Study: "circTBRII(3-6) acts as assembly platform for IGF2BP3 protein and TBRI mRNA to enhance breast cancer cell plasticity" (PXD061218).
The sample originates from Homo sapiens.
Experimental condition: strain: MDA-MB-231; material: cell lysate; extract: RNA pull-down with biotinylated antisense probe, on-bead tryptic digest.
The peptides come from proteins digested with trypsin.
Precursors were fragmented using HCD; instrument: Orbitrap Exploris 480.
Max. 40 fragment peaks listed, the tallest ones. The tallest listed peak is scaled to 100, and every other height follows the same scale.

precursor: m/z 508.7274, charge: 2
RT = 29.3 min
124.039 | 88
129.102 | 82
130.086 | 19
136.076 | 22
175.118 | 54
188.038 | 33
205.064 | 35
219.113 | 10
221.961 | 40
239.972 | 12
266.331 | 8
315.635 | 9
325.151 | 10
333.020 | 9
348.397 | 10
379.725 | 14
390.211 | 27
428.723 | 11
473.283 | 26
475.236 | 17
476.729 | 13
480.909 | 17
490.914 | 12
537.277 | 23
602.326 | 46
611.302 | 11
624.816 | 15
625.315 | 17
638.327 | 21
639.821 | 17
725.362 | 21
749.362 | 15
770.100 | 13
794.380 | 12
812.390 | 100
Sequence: GM[Oxidation]SSTFSQR
Match confidence: 99%
Modifications: oxidation on M2 | Theoretical neutral mass: 1015.4393 Da | Explained intensity: 34% | Bonds covered: 6 of 8 | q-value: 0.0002 | Measured neutral mass: 1015.440 Da | Residues the ladder does not order: G1-M2, S7-Q8
Matched peaks: 812.390 y7, 175.118 y1, 205.064 b2, 390.211 y3, 537.277 y4, 725.362 y6, 638.327 y5, 476.729 parent-64^2+, 794.380 y7-18